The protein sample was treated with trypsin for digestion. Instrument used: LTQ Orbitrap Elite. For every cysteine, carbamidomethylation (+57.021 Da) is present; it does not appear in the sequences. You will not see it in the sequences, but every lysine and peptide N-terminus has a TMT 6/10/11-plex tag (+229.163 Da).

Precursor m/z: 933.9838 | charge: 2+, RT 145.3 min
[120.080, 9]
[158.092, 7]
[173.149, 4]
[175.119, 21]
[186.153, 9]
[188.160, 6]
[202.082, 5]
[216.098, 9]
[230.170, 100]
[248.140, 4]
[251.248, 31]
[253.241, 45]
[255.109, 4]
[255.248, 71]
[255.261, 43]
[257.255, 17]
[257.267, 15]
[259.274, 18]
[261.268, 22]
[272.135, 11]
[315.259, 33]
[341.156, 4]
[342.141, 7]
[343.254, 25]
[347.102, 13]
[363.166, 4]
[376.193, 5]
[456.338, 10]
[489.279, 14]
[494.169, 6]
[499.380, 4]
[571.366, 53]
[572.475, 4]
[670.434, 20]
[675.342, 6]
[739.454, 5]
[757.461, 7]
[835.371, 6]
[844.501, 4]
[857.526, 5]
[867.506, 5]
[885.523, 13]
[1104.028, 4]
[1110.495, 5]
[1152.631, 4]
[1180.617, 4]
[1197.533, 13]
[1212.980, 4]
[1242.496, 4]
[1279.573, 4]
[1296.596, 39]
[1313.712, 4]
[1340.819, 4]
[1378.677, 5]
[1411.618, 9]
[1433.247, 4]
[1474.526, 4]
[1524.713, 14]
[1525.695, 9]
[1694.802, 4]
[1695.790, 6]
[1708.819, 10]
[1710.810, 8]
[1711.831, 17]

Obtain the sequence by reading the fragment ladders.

Charge 2+ and m/z 933.9838 put the neutral mass of the precursor at 1865.953 Da.

Beginning at water plus a proton (19.018), read the y ions from the C-terminus:
y1 175.119: +156.101 = R
y3 376.193: +201.074 = a gap (could be N + S, in either order)
y4 489.279: +113.086 = L/I
y? 675.342: +186.063 = a gap (could be W, or A + D, or E + G, in either order)
y? 835.371: +160.029 = C(+57.02)
y? 1110.495: +275.124 = a gap (could be F + Q, in either order)
y? 1197.533: +87.038 = S
y? 1296.596: +99.063 = V
y? 1411.618: +115.022 = D
y? 1524.713: +113.095 = L/I
Step from the last y ion to MH+: 342.25 = L/I with the terminal +229.16

We read the b series from the N-terminus, starting from a proton (1.007):
b1 343.254: +342.247 = L/I with the terminal +229.16
b2 456.338: +113.084 = L/I
b3 571.366: +115.028 = D
b4 670.434: +99.068 = V
b5 757.461: +87.027 = S
b6 885.523: +128.062 = Q
b? 1378.677: +493.154 = a stretch that the mass alone does not identify

The complement of y 835.371 lies 147.07 from b 885.523: F

These singly charged ions give only part of the sequence: LLDVSQFC{186.063}L{201.074}R. Read L as L or I.

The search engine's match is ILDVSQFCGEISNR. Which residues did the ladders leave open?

186.063: GE, 186.064 by calculation
201.074: SN, 201.075 by calculation
Whole peptide: calculated 1865.951 Da, measured 1865.953.

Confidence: 99%
Interpreted peaks: 175.119: y1+; 376.193: y3+; 489.279: y4+; 675.342: y6+; 835.371: y7+; 1110.495: y9+; 1197.533: y10+; 1296.596: y11+; 1411.618: y12+; 1524.713: y13+; 343.254: b1+; 456.338: b2+; 571.366: b3+; 670.434: b4+; 757.461: b5+; 885.523: b6+; 1378.677: b10+; 158.092: y1-NH3+; 272.135: y2-NH3+; 1279.573: y11-NH3+; 739.454: b5-H2O+; 867.506: b6-H2O+; 315.259: a1+; 857.526: a6+; 347.102: CGE internal; 363.166: SQF internal; 494.169: FCGE internal; 120.080: imm. F; 230.170: cleaved tag